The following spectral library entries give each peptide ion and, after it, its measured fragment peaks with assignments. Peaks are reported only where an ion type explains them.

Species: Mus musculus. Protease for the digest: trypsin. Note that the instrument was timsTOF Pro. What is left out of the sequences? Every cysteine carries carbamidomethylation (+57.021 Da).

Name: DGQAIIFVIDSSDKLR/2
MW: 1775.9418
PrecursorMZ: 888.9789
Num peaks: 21
301.11 3 b3
372.15 10 b4
416.30 2 y3
457.24 3 a5
468.21 2 b5-NH3
485.24 10 b5
570.32 2 a6
598.32 5 b6
703.41 3 y12^2
705.39 6 y6
745.39 4 b7
820.42 8 y7
844.46 4 b8
933.50 9 y8
957.54 1 b9
1032.57 8 y9
1179.64 8 y10
1292.72 6 y11
1476.84 3 y13
1661.93 3 y15
1776.95 100 parent
Confidence: 99%